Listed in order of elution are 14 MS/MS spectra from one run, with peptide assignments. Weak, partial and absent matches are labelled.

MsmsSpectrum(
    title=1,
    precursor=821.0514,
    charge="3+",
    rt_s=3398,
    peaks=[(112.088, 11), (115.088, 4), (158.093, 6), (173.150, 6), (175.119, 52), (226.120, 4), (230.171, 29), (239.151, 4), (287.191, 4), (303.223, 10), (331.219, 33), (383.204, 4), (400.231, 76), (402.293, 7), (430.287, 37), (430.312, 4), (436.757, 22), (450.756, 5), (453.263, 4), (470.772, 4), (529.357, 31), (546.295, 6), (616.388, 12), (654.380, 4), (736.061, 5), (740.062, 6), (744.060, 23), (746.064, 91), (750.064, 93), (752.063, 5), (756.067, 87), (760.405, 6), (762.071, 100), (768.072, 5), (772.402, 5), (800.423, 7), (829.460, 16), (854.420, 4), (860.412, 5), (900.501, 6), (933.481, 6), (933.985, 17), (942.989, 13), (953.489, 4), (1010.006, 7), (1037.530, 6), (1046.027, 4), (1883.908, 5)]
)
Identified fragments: 175.119 y1; 400.231 y3; 331.219 b1; 430.287 b2; 529.357 b3; 616.388 b4; 158.093 y1-17; 383.204 y3-17; 829.460 b7-98; 900.501 b8-98; 303.223 a1; 402.293 a2; 112.088 R-17 immonium; 230.171 whole tag
Putative peptide: (+229.16)-TVVSS(+79.97)GSAAGEGEVRPST(+79.97)PQR
Certainty: tentative
Lower-ranked matches: (+229.16)-TVVSSGS(+79.97)AAGEGEVRPST(+79.97)PQR - doubtful; (+229.16)-TVVSS(+79.97)GSAAGEGEVRPS(+79.97)TPQR - doubtful

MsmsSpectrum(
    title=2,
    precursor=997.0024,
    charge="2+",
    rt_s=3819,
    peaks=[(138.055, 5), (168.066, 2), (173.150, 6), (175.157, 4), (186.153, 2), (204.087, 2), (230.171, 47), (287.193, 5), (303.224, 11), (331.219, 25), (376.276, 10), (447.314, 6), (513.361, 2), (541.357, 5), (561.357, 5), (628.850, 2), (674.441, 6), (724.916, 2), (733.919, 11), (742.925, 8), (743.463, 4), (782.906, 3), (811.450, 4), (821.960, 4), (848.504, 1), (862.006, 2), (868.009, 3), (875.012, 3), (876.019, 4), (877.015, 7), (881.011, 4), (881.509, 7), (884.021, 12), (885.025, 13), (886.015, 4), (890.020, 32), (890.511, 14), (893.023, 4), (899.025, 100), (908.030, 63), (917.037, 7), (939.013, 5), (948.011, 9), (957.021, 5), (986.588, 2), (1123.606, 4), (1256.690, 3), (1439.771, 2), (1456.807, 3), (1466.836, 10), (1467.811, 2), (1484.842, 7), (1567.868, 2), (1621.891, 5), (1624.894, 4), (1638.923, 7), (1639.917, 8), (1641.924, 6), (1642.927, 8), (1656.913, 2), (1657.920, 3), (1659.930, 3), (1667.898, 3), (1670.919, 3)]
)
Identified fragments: 376.276 y1; 447.314 y2; 561.357 y3; 674.441 y4; 331.219 b1; 541.357 b3; 743.463 y5-98; 986.588 y7-98; 782.906 y12-98^2; 811.450 b6-98; 303.224 a1; 513.361 a3; 948.011 p-98^2; 230.171 whole tag
Putative peptide: (+229.16)-TPLS(+79.97)NSRSS(+79.97)LNAK(+229.16)
Certainty: tentative
Lower-ranked matches: (+229.16)-TPLSNS(+79.97)RSS(+79.97)LNAK(+229.16) - doubtful; (+229.16)-TPLS(+79.97)NSRS(+79.97)SLNAK(+229.16) - doubtful; (+229.16)-TPLSNSRS(+79.97)S(+79.97)LNAK(+229.16) - doubtful
Taxon: Mus musculus

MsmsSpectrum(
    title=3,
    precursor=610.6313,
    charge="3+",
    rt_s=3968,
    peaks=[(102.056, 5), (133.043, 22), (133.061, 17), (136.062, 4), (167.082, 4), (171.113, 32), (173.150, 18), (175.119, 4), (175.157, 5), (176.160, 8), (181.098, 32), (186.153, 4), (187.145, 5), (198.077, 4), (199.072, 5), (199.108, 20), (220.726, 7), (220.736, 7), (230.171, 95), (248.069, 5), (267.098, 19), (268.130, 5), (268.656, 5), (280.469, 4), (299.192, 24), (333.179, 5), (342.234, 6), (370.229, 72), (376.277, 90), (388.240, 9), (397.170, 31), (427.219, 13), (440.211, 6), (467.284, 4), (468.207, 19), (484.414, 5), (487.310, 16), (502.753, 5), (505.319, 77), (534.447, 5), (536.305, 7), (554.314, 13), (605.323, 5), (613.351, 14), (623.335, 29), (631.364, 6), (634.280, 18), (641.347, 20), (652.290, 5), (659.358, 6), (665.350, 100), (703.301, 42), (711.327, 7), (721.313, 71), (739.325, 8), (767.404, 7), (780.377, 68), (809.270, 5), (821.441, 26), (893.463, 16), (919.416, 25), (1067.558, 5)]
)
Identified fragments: 376.277 y1; 505.319 y2; 665.350 y3; 333.179 y3^2; 780.377 y4; 893.463 y5; 397.170 b1; 468.207 b2; 652.290 b4; 739.325 b5; 487.310 y2-18; 370.229 b2-98; 467.284 b3-98; 554.314 b4-98; 634.280 b4-18; 641.347 b5-98; 721.313 b5-18; 919.416 b7-18; 1067.558 b9-98; 440.211 a2; 711.327 a5; 171.113 int(PT-28); 181.098 int(PT-18); 199.108 int(PT); 427.219 int(PTLD); 102.056 E immonium; 133.043 C(cam) immonium; 230.171 whole tag
Putative peptide: (+229.16)-S(+79.97)APSSPTLDC(+57.02)EK(+229.16)
Certainty: confident
Precursor mass error: +2.0 ppm | Taxon: Mus musculus

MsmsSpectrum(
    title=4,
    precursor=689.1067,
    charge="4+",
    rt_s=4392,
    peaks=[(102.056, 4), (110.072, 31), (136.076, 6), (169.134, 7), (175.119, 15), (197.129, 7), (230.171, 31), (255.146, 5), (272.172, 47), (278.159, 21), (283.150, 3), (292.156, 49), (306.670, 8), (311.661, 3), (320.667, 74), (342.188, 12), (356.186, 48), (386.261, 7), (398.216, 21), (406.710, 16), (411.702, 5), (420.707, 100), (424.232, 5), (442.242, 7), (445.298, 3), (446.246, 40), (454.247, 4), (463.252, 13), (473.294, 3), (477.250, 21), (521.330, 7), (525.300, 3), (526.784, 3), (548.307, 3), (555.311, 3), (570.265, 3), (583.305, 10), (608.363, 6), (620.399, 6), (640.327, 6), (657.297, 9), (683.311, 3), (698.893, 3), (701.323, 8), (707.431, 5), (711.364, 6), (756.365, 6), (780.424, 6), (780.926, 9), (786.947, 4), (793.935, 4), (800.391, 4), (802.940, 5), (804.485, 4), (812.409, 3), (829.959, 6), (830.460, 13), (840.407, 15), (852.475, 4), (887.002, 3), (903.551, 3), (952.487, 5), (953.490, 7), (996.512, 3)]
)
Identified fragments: 175.119 y1; 272.172 y2; 446.246 b2; 583.305 b3; 292.156 b3^2; 640.327 b4; 320.667 b4^2; 711.364 b5; 356.186 b5^2; 840.407 b6; 420.707 b6^2; 953.490 b7; 477.250 b7^2; 526.784 b8^2; 786.947 b10^2; 830.460 b11^2; 255.146 y2-17; 442.242 y4-98; 701.323 y7-98; 800.391 y8-98; 996.512 y10-98; 283.150 b3-18^2; 311.661 b4-18^2; 411.702 b6-18^2; 555.311 a3; 812.409 a6; 169.134 int(PV-28); 197.129 int(PV); 445.298 int(K(+229.16)S); 521.330 int(YK(+229.16)); 608.363 int(YK(+229.16)S); 620.399 int(VYK(+229.16)); 707.431 int(VYK(+229.16)S); 102.056 E immonium; 110.072 H immonium; 136.076 Y immonium; 230.171 whole tag
Putative peptide: (+229.16)-TDHGAEIVYK(+229.16)SPVVSGDTS(+79.97)PR
Certainty: fairly confident
Lower-ranked matches: (+229.16)-TDHGAEIVYK(+229.16)SPVVSGDT(+79.97)SPR - doubtful
Precursor mass error: +5.0 ppm | Taxon: Mus musculus

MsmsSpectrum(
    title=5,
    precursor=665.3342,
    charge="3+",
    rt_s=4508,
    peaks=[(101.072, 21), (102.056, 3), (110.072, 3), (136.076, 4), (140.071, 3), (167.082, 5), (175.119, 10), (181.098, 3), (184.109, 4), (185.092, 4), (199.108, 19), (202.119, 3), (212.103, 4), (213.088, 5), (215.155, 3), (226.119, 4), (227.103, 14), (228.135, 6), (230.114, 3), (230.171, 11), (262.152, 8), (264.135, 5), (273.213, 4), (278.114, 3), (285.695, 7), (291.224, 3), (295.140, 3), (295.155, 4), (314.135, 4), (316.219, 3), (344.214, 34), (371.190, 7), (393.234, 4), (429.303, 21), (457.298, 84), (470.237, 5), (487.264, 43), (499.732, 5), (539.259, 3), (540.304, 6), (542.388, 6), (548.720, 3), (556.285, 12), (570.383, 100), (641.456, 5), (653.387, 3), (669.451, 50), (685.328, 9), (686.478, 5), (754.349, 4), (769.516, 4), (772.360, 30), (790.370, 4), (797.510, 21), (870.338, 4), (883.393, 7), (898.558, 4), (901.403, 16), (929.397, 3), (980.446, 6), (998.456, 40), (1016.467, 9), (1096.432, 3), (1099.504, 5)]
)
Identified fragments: 175.119 y1; 262.152 y2; 487.264 y4; 870.338 y7; 1096.432 y9; 548.720 y9^2; 344.214 b1; 457.298 b2; 570.383 b3; 669.451 b4; 797.510 b5; 898.558 b6; 470.237 y4-17; 556.285 y5-98; 685.328 y6-98; 772.360 y7-98; 901.403 y8-98; 998.456 y9-98; 499.732 y9-98^2; 1099.504 y10-98; 316.219 a1; 429.303 a2; 542.388 a3; 641.456 a4; 769.516 a5; 181.098 int(TP-18); 199.108 int(TP); 202.119 int(QT-28); 212.103 int(QT-18); 226.119 int(PQ); 227.103 int(PE); 228.135 int(VQ); 230.114 int(QT); 314.135 int(PES); 101.072 Q immonium; 102.056 E immonium; 230.171 whole tag
Putative peptide: (+229.16)-NILVQTPESES(+79.97)PQSR
Certainty: confident
Precursor mass error: +4.4 ppm | Taxon: Mus musculus

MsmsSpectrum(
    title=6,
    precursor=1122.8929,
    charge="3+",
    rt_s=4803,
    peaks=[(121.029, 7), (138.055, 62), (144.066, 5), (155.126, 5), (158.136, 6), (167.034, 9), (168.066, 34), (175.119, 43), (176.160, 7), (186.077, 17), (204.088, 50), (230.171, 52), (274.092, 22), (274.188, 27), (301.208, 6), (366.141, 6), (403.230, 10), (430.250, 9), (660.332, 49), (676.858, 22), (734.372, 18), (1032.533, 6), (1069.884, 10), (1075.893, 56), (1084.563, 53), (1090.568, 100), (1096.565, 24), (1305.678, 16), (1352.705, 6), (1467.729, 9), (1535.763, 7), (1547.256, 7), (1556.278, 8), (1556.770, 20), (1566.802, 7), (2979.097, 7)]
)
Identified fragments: 175.119 y1; 274.188 y2; 403.230 y3; 660.332 y5; 301.208 b1; 430.250 b2; 1352.705 b8; 676.858 b8^2; 1467.729 b9; 734.372 b9^2; 1566.802 b10; 1547.256 b21^2; 230.171 whole tag
Putative peptide: (+229.16)-AEGYEK(+229.16)TDDVSEK(+229.16)TS(+79.97)LADQEEVR
Certainty: doubtful
Lower-ranked matches: (+229.16)-AEGYEK(+229.16)TDDVS(+79.97)EK(+229.16)TSLADQEEVR - doubtful; (+229.16)-AEGYEK(+229.16)TDDVSEK(+229.16)T(+79.97)SLADQEEVR - doubtful
Taxon: Mus musculus

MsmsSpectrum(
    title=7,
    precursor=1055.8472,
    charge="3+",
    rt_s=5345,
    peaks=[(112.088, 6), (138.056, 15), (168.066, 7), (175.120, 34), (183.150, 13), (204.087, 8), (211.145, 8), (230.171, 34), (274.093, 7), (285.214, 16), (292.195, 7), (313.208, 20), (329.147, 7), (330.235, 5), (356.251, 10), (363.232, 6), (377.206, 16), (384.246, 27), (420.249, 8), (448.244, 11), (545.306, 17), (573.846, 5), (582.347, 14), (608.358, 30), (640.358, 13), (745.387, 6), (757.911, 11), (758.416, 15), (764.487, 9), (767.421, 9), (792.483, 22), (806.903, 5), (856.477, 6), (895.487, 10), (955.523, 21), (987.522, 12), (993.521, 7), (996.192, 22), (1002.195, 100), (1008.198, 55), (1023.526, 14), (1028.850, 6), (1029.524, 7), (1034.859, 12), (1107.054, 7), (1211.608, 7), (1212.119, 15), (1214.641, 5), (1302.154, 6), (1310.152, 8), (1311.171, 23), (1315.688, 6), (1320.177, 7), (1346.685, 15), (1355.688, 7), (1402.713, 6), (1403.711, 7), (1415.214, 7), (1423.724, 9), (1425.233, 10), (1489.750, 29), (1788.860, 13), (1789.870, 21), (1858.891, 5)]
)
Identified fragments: 175.120 y1; 745.387 y6; 955.523 y8; 1214.641 y11; 1315.688 y12; 1402.713 y13; 1489.750 y14; 1788.860 y17; 377.206 b1; 448.244 b2; 856.477 b6; 1211.608 y23-98^2; 384.246 b2-64; 582.347 b4-64; 792.483 b6-64; 640.358 b10-98^2; 420.249 a2; 329.147 int(AEQ); 112.088 R-17 immonium; 230.171 whole tag; 1212.119 y23-98^2 13C; 1403.711 y13 13C; 1789.870 y17 13C
Putative peptide: (+229.16)-M(+15.99)APTPIPTRS(+79.97)PSDSSTASTPIAEQIER
Certainty: fairly confident
Precursor mass error: -2.1 ppm | Taxon: Mus musculus

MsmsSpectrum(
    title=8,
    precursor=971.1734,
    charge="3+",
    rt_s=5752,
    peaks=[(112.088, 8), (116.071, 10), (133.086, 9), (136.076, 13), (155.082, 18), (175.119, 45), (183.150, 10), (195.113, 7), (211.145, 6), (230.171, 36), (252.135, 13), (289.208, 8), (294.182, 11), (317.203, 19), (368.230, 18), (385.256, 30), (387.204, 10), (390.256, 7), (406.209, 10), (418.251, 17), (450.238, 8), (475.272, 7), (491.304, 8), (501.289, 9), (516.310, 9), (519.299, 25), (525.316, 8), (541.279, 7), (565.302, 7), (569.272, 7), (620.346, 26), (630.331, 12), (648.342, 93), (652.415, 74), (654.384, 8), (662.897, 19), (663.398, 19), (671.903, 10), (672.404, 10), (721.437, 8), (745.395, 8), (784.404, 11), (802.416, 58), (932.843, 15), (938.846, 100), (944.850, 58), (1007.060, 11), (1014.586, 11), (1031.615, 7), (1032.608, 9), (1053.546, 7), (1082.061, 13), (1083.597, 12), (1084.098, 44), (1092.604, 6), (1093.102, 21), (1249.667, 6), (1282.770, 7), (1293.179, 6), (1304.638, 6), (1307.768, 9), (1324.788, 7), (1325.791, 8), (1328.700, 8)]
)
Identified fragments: 175.119 y1; 385.256 y3; 652.415 y6; 565.302 y10^2; 317.203 b1; 418.251 b2; 519.299 b3; 648.342 b4; 745.395 b5; 802.416 b6; 1053.546 b9; 368.230 y3-17; 721.437 y7-98; 1031.615 y10-98; 516.310 y10-98^2; 1324.788 y13-98; 662.897 y13-98^2; 1083.597 y22-98^2; 501.289 b3-18; 630.331 b4-18; 784.404 b6-18; 289.208 a1; 390.256 a2; 491.304 a3; 620.346 a4; 155.082 int(PG); 183.150 int(LP-28); 195.113 int(PP); 211.145 int(LP); 252.135 int(PGP); 294.182 int(PPV); 406.209 int(PGPPG); 569.272 int(PGPPGY); 112.088 R-17 immonium; 136.076 Y immonium; 230.171 whole tag; 663.398 y13-98^2 13C; 1325.791 y13-98 13C
Putative peptide: (+229.16)-STTEPGPPGYSVSPPVPGRS(+79.97)PGLPIR
Certainty: fairly confident
Precursor mass error: +4.8 ppm | Taxon: Mus musculus

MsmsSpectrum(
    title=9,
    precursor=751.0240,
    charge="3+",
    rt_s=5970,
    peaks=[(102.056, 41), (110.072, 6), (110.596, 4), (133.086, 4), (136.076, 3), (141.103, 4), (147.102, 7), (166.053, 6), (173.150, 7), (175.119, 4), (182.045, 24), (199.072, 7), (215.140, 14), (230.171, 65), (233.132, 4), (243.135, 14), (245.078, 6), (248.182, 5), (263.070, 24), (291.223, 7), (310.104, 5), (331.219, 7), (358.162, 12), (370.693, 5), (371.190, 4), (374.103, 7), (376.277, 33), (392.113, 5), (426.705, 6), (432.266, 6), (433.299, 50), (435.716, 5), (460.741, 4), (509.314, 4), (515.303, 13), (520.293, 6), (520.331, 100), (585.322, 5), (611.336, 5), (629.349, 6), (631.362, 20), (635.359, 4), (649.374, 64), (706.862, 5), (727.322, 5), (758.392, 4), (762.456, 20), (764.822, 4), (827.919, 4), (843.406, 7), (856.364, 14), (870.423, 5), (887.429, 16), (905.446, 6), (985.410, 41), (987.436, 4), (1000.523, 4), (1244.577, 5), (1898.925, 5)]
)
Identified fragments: 376.277 y1; 433.299 y2; 520.331 y3; 649.374 y4; 762.456 y5; 331.219 b1; 432.266 b2; 727.322 b4; 856.364 b5; 985.410 b6; 631.362 y4-18; 515.303 b3-98; 629.349 b4-98; 758.392 b5-98; 887.429 b6-98; 1000.523 b7-98; 1244.577 b9-98; 215.140 int(EL-28); 243.135 int(EL); 245.078 int(ED); 263.070 int(DM(+15.99)); 358.162 int(LED); 374.103 int(EDM(+15.99)-18); 392.113 int(EDM(+15.99)); 102.056 E immonium; 230.171 whole tag
Putative peptide: (+229.16)-TTT(+79.97)NEELEDM(+15.99)LESGK(+229.16)
Certainty: fairly confident
Precursor mass error: +5.4 ppm | Taxon: Mus musculus

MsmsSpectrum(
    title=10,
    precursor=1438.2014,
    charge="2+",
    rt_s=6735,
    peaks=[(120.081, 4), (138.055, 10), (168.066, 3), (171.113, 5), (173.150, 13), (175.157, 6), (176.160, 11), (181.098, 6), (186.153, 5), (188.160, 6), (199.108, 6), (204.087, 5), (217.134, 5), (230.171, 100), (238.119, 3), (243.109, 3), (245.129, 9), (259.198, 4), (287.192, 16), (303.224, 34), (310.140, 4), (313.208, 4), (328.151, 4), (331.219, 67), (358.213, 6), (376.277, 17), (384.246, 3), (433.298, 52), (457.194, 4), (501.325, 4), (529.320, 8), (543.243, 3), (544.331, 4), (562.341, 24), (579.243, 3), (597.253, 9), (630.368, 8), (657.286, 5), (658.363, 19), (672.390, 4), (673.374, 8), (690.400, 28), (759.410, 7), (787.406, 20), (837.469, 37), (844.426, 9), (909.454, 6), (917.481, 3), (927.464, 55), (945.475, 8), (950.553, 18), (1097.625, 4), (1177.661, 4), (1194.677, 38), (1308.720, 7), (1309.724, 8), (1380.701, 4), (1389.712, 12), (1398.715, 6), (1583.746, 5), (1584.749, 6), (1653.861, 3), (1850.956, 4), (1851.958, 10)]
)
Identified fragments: 376.277 y1; 433.298 y2; 562.341 y3; 690.400 y4; 837.469 y5; 950.553 y6; 1097.625 y7; 1194.677 y8; 1308.720 y9; 1850.956 y14; 331.219 b1; 529.320 b3; 658.363 b4; 787.406 b5; 844.426 b6; 544.331 y3-18; 672.390 y4-18; 673.374 y4-17; 927.464 b7-98; 1583.746 b13-98; 303.224 a1; 501.325 a3; 630.368 a4; 759.410 a5; 171.113 int(PT-28); 181.098 int(PT-18); 199.108 int(PT); 217.134 int(PF-28); 243.109 int(QN); 245.129 int(PF); 310.140 int(PTE-18); 328.151 int(PTE); 358.213 int(PFL); 457.194 int(PTEE); 543.243 int(PTSEQ); 657.286 int(PTSEQN); 120.081 F immonium; 230.171 whole tag; 1309.724 y9 13C; 1584.749 b13-98 13C
Putative peptide: (+229.16)-TPTEEGT(+79.97)PTSEQNPFLFQEGK(+229.16)
Certainty: leaning
Lower-ranked matches: (+229.16)-TPTEEGTPTS(+79.97)EQNPFLFQEGK(+229.16) - doubtful; (+229.16)-TPTEEGTPT(+79.97)SEQNPFLFQEGK(+229.16) - doubtful
Taxon: Mus musculus

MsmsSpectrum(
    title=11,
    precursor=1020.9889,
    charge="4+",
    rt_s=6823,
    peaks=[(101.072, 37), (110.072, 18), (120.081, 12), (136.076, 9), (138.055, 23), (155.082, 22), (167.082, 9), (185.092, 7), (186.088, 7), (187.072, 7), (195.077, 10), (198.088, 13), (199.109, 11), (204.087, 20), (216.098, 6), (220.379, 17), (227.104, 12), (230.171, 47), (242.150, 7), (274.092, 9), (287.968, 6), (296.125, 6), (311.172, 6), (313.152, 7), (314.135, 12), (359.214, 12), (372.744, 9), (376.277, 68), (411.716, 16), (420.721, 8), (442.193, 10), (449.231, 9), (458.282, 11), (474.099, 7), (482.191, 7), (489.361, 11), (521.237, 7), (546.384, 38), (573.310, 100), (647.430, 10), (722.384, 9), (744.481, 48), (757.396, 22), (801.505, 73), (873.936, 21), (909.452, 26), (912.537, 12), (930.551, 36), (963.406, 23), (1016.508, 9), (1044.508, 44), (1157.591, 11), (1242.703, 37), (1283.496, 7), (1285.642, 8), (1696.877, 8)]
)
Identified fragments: 376.277 y1; 489.361 y2; 546.384 y3; 647.430 y4; 744.481 y5; 372.744 y5^2; 801.505 y6; 930.551 y7; 1242.703 y10; 359.214 b1; 458.282 b2; 573.310 b3; 757.396 b5; 1044.508 b8; 1157.591 b9; 1285.642 b10; 912.537 y7-18; 1016.508 a8; 155.082 int(GP); 167.082 int(PS-18); 185.092 int(PS); 187.072 int(GE); 198.088 int(SQ-18); 199.109 int(PT); 216.098 int(SQ); 227.104 int(PE); 242.150 int(LQ); 296.125 int(PES-18); 313.152 int(PSQ); 314.135 int(PES); 442.193 int(PSQE); 101.072 Q immonium; 230.171 whole tag
Putative peptide: (+229.16)-EVDPSTGELQS(+79.97)LQM(+15.99)PESEGPSSLDPSQEGPTGLK(+229.16)
Certainty: tentative
Lower-ranked matches: (+229.16)-EVDPSTGELQSLQM(+15.99)PES(+79.97)EGPSSLDPSQEGPTGLK(+229.16) - doubtful; (+229.16)-EVDPSTGELQSLQM(+15.99)PESEGPS(+79.97)SLDPSQEGPTGLK(+229.16) - doubtful; (+229.16)-EVDPSTGELQSLQM(+15.99)PESEGPSS(+79.97)LDPSQEGPTGLK(+229.16) - doubtful
Taxon: Mus musculus

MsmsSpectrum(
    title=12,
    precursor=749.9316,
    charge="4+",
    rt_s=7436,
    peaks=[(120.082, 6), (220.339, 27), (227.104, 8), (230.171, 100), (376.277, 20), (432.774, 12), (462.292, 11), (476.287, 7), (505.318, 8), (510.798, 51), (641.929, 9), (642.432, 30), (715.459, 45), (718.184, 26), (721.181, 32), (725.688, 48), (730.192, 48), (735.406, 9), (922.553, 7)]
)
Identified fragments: 376.277 y1; 505.318 y2; 715.459 y4; 641.929 y7^2; 432.774 b3^2; 476.287 b4^2; 510.798 b5-98^2; 230.171 whole tag
Putative peptide: (+229.16)-NYK(+229.16)SS(+79.97)PEIQEPIK(+229.16)PLEK(+229.16)
Certainty: fairly confident
Precursor mass error: +5.5 ppm | Taxon: Mus musculus

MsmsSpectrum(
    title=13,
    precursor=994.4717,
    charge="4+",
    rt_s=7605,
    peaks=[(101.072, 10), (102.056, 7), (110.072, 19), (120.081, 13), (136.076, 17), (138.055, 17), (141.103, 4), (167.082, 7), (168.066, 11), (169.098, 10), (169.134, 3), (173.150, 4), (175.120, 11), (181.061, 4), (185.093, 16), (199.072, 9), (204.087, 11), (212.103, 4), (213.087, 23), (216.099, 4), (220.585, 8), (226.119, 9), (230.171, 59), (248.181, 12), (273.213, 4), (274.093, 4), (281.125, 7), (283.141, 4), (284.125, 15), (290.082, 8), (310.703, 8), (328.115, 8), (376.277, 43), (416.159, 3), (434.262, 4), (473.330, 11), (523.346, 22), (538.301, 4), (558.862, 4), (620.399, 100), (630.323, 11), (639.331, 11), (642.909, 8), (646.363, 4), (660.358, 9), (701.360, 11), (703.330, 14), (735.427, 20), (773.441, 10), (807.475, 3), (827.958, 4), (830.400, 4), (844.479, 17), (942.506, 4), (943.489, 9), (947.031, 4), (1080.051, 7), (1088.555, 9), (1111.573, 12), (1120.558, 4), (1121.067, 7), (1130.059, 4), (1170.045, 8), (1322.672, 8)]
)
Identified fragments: 175.120 y1; 630.323 y5; 701.360 y6; 830.400 y7; 943.489 y8; 1111.573 y10; 1322.672 y12; 434.262 b2; 660.358 b4; 773.441 b5; 844.479 b6; 101.072 Q immonium; 102.056 E immonium; 120.081 F immonium; 230.171 whole tag
Putative peptide: (+229.16)-GFPELALGTQDAGSEGAADDVAPSS(+79.97)PNPALEAPTQER
Certainty: tentative
Lower-ranked matches: (+229.16)-GFPELALGTQDAGSEGAADDVAPS(+79.97)SPNPALEAPTQER - doubtful; (+229.16)-GFPELALGTQDAGS(+79.97)EGAADDVAPSSPNPALEAPTQER - doubtful; (+229.16)-GFPELALGT(+79.97)QDAGSEGAADDVAPSSPNPALEAPTQER - doubtful

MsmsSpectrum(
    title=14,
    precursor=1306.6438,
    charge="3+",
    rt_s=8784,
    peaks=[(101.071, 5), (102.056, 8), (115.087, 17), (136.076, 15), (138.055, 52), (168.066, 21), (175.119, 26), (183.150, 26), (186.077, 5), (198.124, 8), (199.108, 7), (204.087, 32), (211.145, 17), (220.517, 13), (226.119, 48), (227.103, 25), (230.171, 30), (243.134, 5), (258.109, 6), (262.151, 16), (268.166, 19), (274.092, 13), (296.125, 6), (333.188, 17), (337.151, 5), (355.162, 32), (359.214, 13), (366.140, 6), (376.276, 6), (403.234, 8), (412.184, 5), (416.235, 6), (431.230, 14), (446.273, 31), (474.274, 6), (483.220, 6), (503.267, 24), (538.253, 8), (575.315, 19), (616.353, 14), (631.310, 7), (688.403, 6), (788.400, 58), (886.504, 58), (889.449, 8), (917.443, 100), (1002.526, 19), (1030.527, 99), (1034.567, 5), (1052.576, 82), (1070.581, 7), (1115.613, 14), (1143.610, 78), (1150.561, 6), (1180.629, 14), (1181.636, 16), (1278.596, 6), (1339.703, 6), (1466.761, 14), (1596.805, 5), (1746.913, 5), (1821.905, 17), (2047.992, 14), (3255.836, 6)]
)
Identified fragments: 175.119 y1; 262.151 y2; 333.188 y3; 446.273 y4; 575.315 y5; 688.403 y6; 886.504 y8; 1150.561 y10; 359.214 b1; 416.235 b2; 503.267 b3; 616.353 b4; 788.400 b6; 917.443 b7; 1030.527 b8; 1143.610 b9; 1052.576 y10-98; 1180.629 y12-98; 1466.761 y16-98; 889.449 a7; 1002.526 a8; 1115.613 a9; 183.150 int(LP-28); 198.124 int(PQ-28); 199.108 int(PT); 211.145 int(LP); 226.119 int(PQ); 227.103 int(EP); 243.134 int(EL); 258.109 int(QE); 268.166 int(PLG); 337.151 int(EPQ-18); 355.162 int(EPQ); 412.184 int(PQEG); 431.230 int(PLGY); 483.220 int(PQEGA); 631.310 int(PLGYAE); 101.071 Q immonium; 102.056 E immonium; 136.076 Y immonium; 230.171 whole tag; 1181.636 y12-98 13C
Putative peptide: (+229.16)-EGSLGDELLPLGYAEPEPQEGASAGAPS(+79.97)PTLELASR
Certainty: confident
Precursor mass error: +7.0 ppm | Taxon: Mus musculus

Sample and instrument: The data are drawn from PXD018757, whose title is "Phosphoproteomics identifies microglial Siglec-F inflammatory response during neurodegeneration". The analysed material came from Mus musculus. Sample conditions: method: TMT labelled, phosphopeptide enrichment, LC-MS/MS. Enzymatic digestion was performed using trypsin. The method of fragmentation was HCD.